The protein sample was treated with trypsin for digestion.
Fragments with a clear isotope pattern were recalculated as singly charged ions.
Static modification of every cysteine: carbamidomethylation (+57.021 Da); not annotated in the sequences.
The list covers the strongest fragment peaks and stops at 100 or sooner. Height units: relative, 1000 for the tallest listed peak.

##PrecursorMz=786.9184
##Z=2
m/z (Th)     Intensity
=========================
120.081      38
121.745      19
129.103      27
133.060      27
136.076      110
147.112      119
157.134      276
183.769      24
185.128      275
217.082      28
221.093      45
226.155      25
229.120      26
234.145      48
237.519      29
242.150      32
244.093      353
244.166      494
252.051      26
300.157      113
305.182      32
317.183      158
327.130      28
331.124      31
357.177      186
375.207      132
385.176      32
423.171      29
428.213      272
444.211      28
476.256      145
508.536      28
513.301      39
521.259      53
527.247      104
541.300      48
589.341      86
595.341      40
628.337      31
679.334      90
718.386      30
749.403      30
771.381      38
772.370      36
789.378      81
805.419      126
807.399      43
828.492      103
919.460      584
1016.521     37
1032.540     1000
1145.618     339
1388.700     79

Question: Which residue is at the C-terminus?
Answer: The residue is lysine (K).

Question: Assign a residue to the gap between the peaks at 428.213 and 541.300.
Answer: Delta = 113.087; match: leucine or isoleucine (L/I) (residue mass 113.084).

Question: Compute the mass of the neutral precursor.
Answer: (m/z − 1.00728) × 2 = 1571.822 Da.

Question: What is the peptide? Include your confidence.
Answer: ALDQILNSEITMPK
Conf.: high

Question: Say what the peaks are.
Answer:
147.112,y1
244.166,y2
375.207,y3
476.256,y4
589.341,y5
718.386,y6
805.419,y7
919.460,y8
1032.540,y9
1145.618,y10
1388.700,y12
185.128,b2
300.157,b3
428.213,b4
541.300,b5
129.103,y1-18
226.155,y2-18
628.337,y11-18(2+)
157.134,a2
513.301,a5
217.082,internal SE
229.120,internal LD
242.150,internal QI
244.093,internal DQ
331.124,internal NSE
357.177,internal LDQ
444.211,internal LNSE

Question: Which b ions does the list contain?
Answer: b2, b3, b4 and b5.